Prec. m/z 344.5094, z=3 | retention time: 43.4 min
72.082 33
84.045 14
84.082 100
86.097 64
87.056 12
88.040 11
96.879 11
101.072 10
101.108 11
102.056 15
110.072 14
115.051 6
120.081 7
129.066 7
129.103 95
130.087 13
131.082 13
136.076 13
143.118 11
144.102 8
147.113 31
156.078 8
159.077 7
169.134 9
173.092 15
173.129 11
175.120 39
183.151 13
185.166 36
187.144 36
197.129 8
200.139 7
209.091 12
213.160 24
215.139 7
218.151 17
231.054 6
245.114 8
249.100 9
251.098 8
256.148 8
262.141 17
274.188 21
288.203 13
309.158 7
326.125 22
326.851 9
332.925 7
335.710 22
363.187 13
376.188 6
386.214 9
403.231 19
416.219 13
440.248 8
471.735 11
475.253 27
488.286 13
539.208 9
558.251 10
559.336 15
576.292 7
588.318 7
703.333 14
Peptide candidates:
#1 AEKDNAEVR, probability 99%
PTMs: none
Elemental formula: C41H70N14O17
Error: +2.0 ppm
Share of listed intensity explained: 32%
Backbone bonds with an ion: 7 of 8
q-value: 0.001
Taxon: Saccharomyces cerevisiae
Neutral mass: 1030.506 Da
Residues the ladder does not order: A1-E2
Annotation: immonium V 72.082, immonium E-18 84.045, immonium K-17 84.082, immonium N 87.056, immonium D 88.040, immonium K 101.108, immonium E 102.056, a2 173.092, y1 175.120, y2 274.188, y3 403.231, y7^2+ 416.219, y8-18^2+ 471.735, b5 558.251, y5 588.318, y6 703.333

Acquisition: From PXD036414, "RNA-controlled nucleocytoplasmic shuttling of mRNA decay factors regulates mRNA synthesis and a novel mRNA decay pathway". Sample organism: Saccharomyces cerevisiae. Conditions of this sample: treatment: anti-FLAG pull-down (bait Xrn1-FLAG); extract: SDS-PAGE in-gel tryptic digest. The proteins were cleaved with trypsin. Which instrument and fragmentation? Q Exactive and HCD.